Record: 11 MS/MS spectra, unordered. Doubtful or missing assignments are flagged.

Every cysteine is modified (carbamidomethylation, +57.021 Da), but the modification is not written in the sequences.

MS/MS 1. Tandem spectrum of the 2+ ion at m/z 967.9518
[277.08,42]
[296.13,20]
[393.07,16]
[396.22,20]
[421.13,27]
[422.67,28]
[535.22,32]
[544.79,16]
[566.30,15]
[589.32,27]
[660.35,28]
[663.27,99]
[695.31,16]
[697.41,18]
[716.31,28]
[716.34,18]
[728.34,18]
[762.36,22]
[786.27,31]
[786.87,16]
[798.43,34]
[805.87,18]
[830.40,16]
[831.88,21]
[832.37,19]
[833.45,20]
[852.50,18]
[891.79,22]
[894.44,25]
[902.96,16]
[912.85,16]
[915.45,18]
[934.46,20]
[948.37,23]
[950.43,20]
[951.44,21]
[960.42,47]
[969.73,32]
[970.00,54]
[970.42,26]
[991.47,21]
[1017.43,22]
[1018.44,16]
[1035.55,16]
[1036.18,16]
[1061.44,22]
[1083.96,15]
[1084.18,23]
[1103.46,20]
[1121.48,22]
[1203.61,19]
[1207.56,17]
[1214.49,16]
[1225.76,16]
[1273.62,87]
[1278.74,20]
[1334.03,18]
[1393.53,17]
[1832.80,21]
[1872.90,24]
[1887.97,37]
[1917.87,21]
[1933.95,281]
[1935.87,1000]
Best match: unknown

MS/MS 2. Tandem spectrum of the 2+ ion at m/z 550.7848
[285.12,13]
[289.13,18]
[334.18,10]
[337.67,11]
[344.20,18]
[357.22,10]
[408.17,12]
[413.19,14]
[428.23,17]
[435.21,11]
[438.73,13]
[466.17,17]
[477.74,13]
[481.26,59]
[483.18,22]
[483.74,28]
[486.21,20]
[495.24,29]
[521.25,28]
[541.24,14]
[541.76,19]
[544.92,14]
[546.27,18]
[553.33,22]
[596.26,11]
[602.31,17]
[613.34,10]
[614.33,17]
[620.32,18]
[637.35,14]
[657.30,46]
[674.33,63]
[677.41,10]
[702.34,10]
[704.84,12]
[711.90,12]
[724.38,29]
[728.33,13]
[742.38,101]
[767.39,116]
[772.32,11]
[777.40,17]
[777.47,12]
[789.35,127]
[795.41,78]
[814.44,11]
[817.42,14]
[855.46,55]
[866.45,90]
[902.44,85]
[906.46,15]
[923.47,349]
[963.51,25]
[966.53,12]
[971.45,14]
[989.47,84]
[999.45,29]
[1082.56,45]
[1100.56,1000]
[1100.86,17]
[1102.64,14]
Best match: no peptide assigned

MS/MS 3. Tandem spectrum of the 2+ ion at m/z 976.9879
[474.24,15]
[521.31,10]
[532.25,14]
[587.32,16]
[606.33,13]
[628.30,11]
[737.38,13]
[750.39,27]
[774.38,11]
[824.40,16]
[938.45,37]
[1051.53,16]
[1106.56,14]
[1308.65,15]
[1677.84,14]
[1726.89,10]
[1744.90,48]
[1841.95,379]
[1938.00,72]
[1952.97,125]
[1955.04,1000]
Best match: not identified

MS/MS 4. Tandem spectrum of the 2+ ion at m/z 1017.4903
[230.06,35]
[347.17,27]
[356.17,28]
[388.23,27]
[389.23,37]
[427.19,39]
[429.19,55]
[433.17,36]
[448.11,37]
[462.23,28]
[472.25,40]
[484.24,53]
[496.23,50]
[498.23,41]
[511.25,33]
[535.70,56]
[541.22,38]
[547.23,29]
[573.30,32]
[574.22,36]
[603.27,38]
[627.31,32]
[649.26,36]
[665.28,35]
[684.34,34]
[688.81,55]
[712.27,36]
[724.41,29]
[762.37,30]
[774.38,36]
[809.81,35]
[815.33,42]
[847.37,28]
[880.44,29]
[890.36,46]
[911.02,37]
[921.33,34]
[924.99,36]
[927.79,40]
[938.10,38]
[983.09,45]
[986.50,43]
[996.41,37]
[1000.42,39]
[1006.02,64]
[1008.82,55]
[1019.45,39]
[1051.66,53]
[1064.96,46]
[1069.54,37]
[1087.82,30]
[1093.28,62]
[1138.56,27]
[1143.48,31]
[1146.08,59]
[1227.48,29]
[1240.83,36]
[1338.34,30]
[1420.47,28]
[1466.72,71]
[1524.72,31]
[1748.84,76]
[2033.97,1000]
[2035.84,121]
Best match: no reliable match

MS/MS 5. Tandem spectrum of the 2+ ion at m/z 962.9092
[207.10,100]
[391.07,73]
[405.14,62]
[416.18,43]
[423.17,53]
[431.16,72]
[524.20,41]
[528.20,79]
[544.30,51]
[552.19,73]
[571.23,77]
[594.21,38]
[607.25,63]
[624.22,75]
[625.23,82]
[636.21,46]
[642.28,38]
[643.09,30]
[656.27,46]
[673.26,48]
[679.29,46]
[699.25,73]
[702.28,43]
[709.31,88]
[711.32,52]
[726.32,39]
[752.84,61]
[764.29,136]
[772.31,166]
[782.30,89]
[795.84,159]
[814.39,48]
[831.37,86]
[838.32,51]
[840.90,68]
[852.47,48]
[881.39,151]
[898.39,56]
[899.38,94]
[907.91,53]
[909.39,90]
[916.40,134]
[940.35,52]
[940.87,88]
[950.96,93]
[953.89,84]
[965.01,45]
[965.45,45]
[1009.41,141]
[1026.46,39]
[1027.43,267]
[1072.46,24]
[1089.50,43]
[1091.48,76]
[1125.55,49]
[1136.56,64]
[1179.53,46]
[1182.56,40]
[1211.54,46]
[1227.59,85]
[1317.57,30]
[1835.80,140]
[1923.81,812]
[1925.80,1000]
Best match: unknown

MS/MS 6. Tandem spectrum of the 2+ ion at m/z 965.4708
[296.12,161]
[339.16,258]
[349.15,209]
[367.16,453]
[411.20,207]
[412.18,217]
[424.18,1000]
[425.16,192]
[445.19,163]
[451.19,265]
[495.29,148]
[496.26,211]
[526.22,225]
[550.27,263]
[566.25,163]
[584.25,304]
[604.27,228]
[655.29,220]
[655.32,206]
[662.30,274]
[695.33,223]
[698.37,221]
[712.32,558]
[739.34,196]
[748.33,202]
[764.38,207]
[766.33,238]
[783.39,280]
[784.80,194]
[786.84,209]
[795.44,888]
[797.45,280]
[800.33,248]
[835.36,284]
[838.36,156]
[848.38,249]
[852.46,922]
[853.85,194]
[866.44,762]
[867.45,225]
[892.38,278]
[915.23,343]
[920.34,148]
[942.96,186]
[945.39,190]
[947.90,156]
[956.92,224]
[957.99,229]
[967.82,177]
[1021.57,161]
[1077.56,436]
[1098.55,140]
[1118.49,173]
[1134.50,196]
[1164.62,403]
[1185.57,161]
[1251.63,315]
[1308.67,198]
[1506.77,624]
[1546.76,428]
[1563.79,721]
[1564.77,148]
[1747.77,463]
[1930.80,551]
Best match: no confident match

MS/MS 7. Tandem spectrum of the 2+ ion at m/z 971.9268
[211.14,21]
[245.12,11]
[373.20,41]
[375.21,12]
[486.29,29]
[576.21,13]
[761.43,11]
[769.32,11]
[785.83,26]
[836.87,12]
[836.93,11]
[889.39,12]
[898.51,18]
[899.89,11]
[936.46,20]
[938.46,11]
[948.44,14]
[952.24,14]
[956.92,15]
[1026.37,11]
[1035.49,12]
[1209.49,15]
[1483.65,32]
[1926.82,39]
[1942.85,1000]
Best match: SPSSTCCKNCQFLPEK
How sure: 90%
Protein match: Disintegrin and metalloproteinase domain-containing protein 32 (Adam32, Q8K410); Location: 436-451
Annotated peaks:
373.20,y3
486.29,y4
761.43,y6
785.83,b13(2+)
1035.49,y8
1483.65,y11
1942.85,p

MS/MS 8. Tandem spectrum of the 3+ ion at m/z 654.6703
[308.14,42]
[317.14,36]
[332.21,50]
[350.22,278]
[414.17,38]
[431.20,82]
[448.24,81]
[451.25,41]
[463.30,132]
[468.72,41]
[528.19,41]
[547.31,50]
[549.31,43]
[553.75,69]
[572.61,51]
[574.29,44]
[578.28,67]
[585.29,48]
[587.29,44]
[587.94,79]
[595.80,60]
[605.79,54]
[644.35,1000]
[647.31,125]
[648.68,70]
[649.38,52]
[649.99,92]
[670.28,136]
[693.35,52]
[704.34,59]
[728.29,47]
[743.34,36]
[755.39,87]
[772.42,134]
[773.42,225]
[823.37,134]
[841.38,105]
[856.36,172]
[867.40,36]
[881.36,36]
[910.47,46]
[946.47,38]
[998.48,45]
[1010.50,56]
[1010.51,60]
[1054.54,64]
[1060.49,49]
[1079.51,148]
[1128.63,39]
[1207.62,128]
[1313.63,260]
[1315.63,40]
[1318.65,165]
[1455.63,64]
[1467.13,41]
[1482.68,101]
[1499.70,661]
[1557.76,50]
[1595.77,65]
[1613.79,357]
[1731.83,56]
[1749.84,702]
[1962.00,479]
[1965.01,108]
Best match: LVHLWSSETHQPVWSR
How sure: 99%
Protein match: Echinoderm microtubule-associated protein-like 2 (Eml2, Q7TNG5); Location: 400-415
Annotated peaks:
332.21,b3-H2O
350.22,b3
431.20,y3-NH3
463.30,b4
595.80,b10(2+)
644.35,y5
649.38,b5
1010.51,y8
1313.63,y11
1318.65,b11
1482.68,y12-NH3
1499.70,y12
1595.77,y13-NH3
1731.83,y14-H2O
1749.84,y14
1962.00,p

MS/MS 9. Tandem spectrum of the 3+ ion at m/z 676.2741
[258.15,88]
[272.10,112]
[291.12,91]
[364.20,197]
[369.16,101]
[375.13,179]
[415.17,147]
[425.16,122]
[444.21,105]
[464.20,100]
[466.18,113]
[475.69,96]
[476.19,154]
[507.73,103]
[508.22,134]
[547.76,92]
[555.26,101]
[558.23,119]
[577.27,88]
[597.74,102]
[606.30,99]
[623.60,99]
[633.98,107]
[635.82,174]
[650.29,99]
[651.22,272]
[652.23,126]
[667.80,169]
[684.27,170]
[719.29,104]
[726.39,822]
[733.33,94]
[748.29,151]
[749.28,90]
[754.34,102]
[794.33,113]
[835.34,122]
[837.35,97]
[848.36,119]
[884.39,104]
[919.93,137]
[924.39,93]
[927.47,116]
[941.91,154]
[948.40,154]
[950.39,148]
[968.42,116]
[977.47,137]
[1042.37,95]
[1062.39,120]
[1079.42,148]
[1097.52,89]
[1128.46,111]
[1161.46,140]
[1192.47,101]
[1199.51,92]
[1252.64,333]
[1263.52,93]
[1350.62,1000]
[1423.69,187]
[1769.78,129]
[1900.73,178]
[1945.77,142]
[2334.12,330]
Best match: CKDSCLADETQM[Oxidation]QHCK
How sure: 90%
Protein match: Beta-defensin (Defb23, Q30KP0); Location: 34-49
Annotated peaks:
272.10,b2-NH3
466.18,y7-NH3(2+)
475.69,b8(2+)
651.22,b5
719.29,y5
835.34,b7
948.40,y7
950.39,b8
1062.39,b9-NH3
1079.42,b9
1192.47,y9
1199.51,y10-CH4SO
1263.52,y10

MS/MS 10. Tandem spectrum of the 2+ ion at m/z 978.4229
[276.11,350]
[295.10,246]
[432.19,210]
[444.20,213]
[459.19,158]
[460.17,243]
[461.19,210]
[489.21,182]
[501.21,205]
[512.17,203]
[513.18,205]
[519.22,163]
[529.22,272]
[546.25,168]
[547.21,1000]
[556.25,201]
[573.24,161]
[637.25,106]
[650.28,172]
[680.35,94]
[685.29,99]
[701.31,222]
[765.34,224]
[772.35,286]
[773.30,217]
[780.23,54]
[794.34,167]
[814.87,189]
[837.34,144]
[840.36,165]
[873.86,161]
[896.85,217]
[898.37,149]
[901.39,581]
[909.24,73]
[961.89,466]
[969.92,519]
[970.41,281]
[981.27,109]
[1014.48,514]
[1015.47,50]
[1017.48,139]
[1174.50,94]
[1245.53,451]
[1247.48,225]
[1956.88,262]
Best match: QSNFSFACLEAQEHCK
How sure: 99%
Protein match: Malonyl-CoA-acyl carrier protein transacylase, mitochondrial (Mcat, Q8R3F5); Location: 199-214
Annotated peaks:
444.20,y3
459.19,b4-H2O
547.21,b5-NH3
573.24,y4
701.31,y5
772.35,y6
896.85,b15-NH3(2+)
901.39,y7
969.92,p-NH3(2+)
1014.48,y8
1174.50,y9
1245.53,y10

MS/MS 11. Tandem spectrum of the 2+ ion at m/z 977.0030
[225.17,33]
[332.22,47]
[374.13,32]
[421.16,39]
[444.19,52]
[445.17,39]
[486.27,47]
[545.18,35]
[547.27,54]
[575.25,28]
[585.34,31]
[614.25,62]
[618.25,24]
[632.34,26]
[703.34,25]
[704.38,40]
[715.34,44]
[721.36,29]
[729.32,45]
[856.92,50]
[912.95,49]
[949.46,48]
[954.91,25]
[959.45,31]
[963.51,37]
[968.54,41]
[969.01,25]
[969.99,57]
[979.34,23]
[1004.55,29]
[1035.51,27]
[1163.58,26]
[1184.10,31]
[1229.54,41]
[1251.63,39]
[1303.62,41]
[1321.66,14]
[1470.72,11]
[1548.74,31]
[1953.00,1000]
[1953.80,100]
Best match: KLQDFASTIEVMEEGKK
How sure: 90%
Protein match: Myosin-11 (Myh11, O08638); Location: 1379-1395
Annotated peaks:
632.34,b5
703.34,y6-H2O
721.36,y6
912.95,y16(2+)
949.46,y8
1004.55,b9
1163.58,y10
1321.66,y12
1953.00,p

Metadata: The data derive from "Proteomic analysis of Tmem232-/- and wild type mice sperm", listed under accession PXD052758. The sample was taken from Mus musculus. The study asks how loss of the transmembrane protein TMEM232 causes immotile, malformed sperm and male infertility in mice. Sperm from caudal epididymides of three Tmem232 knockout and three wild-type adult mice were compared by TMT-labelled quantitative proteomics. Peptides were produced with trypsin as the protease. Data were collected on timsTOF Pro. Fragments with a clear isotope pattern were recalculated as singly charged ions.